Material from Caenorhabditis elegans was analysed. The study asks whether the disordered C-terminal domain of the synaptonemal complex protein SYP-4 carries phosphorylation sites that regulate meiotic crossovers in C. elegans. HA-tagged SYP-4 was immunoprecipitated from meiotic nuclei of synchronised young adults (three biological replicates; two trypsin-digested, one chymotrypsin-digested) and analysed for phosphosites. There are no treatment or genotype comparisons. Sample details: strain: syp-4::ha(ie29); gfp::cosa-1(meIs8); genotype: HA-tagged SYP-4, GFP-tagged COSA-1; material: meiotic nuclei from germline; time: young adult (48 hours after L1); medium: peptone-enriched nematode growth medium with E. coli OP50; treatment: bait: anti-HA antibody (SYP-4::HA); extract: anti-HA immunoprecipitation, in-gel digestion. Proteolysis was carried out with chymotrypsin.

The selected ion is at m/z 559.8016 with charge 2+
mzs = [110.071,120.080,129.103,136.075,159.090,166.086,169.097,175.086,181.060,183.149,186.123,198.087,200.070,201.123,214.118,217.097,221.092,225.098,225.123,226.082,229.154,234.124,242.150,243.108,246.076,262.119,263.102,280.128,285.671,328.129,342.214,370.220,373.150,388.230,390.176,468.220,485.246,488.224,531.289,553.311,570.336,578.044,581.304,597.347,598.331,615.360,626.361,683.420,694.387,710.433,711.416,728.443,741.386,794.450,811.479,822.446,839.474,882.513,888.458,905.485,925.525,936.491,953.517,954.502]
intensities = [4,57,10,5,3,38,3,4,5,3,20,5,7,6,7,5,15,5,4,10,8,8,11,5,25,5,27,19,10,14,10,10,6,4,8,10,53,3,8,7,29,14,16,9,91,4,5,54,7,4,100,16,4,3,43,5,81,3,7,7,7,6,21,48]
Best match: NVRDILQNF - confident, 99%
PTMs: none
Calculated monoisotopic mass: 1117.5880 Da
Mass error: +0.6 ppm
Backbone bonds with an ion: 7 of 8
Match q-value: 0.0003
Protein's organism: Caenorhabditis elegans
Observed mass: 1117.589 Da
Order taken from the database: N1-V2
Annotation: 711.42 b6, 598.33 b5, 839.47 b7, 120.08 imm(F), 683.42 a6, 485.25 b4, 811.48 a7, 166.09 y1, 570.34 a5, 263.10 y2-17, 953.52 b8, 186.12 a2, 280.13 y2, 581.30 b5-17, 242.15 internal LQ, 468.22 b4-17, 370.22 b3, 390.18 y3-18, 234.12 b4-18^2, 214.12 b2, 925.53 a8, 905.49 y7, 694.39 b6-17, 888.46 y7-17, 936.49 b8-17, 243.11 internal QN, 262.12 y2-18, 822.45 b7-17